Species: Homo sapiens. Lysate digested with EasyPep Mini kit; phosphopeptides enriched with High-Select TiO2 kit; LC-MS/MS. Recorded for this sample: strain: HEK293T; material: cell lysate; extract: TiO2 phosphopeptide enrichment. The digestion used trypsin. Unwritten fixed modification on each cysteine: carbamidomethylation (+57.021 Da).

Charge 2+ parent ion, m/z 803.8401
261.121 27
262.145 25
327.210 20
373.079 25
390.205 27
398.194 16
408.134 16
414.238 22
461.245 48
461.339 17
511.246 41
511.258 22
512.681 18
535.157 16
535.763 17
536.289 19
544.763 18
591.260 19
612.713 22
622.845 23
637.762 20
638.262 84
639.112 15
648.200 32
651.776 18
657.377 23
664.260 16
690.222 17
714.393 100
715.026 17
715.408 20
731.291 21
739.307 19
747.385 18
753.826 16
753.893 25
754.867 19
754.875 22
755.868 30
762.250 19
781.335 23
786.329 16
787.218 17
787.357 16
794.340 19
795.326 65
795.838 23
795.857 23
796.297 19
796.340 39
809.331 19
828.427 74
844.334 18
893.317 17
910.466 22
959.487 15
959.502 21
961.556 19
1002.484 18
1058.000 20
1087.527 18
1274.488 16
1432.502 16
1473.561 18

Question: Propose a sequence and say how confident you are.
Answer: FY[Phospho]EQMNGPVAGASR (prob. 0.99)

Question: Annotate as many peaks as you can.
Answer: 390.205 y4, 461.245 y5, 657.377 y7, 714.393 y8, 828.427 y9, 959.487 y10, 1087.527 y11, 648.200 b4, 1274.488 b11, 535.763 y11-NH3²⁺, 795.326 parent-NH3²⁺

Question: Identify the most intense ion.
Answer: At m/z 714.393 the ion is y8, which denotes the last 8 residues (GPVAGASR), charge 1+.

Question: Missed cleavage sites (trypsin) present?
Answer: There are none.